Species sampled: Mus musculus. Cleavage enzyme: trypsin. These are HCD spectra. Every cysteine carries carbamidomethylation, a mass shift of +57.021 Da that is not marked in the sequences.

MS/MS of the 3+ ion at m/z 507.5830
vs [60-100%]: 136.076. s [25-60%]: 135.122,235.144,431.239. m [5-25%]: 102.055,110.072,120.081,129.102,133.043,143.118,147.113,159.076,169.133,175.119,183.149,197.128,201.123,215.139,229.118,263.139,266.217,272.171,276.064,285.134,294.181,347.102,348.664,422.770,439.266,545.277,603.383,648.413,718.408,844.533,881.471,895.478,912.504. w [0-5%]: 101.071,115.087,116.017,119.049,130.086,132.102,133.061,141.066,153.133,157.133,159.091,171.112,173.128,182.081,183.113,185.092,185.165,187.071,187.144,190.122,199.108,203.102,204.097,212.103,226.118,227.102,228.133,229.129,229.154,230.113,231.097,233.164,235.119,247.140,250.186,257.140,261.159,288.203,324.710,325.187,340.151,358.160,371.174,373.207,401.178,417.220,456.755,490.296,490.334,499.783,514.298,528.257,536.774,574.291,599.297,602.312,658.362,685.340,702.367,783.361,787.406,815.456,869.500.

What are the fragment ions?
| m/z | ion |
|---|---|
| 147.113 | y1 +K |
| 294.181 | y2 +F |
| 431.239 | y3 +H |
| 702.367 | y5 +NR(+0.98) |
| 815.456 | y6 +I |
| 912.504 | y7 +P |
| 456.755 | y7++ |
| 536.774 | y8++ +C |
| 263.139 | b2 +YV |
| 129.102 | y1-H2O |
| 130.086 | y1-NH3 |
| 685.340 | y5-NH3 |
| 895.478 | y7-NH3 |
| 528.257 | y8-NH3++ |
| 235.144 | a2 |
| 325.187 | PIN internal |
| 347.102 | ADC internal |
| 371.174 | CPI internal |
| 110.072 | Imm-H |
| 120.081 | Imm-F |
| 133.043 | Imm-C(cam) |
| 136.076 | Imm-Y |

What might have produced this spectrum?
YVADCPINR(+0.98)HFK
Match confidence: 98%

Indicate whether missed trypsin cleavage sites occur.
No site was missed.

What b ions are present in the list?
b2.

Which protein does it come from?
Nebulin (Neb, A0A571BF58), residues 6108 to 6119.

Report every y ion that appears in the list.
y1, y2, y3, y5, y6, y7 and y8.